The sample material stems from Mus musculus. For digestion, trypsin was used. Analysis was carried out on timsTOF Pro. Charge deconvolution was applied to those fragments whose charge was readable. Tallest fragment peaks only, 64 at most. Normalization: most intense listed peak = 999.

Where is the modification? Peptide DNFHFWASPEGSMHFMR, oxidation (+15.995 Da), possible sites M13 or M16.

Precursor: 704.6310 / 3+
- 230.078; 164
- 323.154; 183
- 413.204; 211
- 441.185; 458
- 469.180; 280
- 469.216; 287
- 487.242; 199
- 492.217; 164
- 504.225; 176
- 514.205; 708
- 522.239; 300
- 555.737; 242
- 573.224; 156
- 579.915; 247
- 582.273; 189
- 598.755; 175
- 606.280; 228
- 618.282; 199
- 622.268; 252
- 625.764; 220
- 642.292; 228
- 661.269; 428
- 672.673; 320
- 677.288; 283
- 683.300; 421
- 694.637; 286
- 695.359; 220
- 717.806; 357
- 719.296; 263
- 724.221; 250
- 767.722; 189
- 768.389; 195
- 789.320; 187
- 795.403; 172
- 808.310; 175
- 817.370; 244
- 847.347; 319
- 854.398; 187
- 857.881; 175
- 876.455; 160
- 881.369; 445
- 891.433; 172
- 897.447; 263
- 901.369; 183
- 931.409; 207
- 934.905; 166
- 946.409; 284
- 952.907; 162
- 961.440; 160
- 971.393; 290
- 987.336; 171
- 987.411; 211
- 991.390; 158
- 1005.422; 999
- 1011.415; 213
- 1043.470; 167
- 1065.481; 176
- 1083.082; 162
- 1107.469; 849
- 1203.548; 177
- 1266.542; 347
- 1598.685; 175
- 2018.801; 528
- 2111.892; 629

So it is M16: DNFHFWASPEGSMHFM[Oxidation]R. The site that agrees with y3 at 469.216 and y4 at 606.280 is M16 and not M13.

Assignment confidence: 98%
Annotation:
230.078: b2
441.185: y7^2
469.216: y3
514.205: b4
606.280: y4
618.282: FHFW internal
661.269: b5
683.300: p-CH4SO^3
717.806: y12-NH3^2
817.370: y7-CH4SO
847.347: b6
881.369: y7
901.369: b7-NH3
987.411: b8-H2O
1005.422: b8
1043.470: y9-CH4SO
1107.469: y9
1598.685: y13
2111.892: p